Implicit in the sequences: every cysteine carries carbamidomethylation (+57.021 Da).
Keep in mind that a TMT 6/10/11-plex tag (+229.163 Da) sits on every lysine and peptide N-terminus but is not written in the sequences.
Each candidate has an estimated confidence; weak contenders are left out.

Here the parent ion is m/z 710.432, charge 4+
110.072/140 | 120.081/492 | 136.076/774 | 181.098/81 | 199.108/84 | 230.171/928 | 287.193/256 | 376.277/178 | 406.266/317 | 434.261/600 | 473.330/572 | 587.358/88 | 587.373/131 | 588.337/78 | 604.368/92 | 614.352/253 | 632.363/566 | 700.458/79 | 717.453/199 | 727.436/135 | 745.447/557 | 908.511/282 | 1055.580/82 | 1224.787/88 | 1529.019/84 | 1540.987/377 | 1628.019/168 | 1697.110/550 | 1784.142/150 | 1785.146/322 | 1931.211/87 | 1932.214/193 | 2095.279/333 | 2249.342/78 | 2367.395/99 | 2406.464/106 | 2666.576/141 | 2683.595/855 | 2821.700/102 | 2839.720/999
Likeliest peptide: GFPTIYFSPANKKLNPK
Confidence: near certain
PTMs: only the fixed ones; Elemental formula: C124[13C]16H220N26[15N]4O31; Share of listed intensity explained: 66%; Backbone bonds with an ion: 12 of 16; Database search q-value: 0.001; Source protein: Protein disulfide-isomerase A3 (PDIA3, P30101); Species: Homo sapiens; Observed mass: 2837.699 Da
Annotation: 230.17 -> whole tag, 136.08 -> Y immonium, 434.26 -> b2, 473.33 -> y2, 632.36 -> b4, 745.45 -> b5, 1697.11 -> y9, 120.08 -> F immonium, 406.27 -> a2, 908.51 -> b6, 287.19 -> b1, 614.35 -> b4-H2O, 717.45 -> a5, 1932.21 -> y11 M+1, 376.28 -> y1, 1784.14 -> y10, 727.44 -> b5-H2O, 587.37 -> y3, 604.37 -> a4, 1931.21 -> y11, 199.11 -> PT internal, 1529.02 -> y7, 1055.58 -> b7, 181.10 -> PT-H2O internal, 700.46 -> y4

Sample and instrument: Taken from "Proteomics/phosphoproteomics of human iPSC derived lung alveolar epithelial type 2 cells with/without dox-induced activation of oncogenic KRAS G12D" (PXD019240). Sample source (organism): Homo sapiens. Sample conditions: strain: iPSC line with NKX2-1 GFP and SFTPC tdTomato reporters; material: iPSC-derived alveolar epithelial type 2 cells; genotype: doxycycline-inducible KRAS G12D in AAVS1; extract: whole proteome; tmt mix: doxycycline vs vehicle. The proteins had been digested by trypsin. The data come from Q Exactive HF-X. Fragment peaks have been charge-reduced to 1+ wherever their charge could be determined.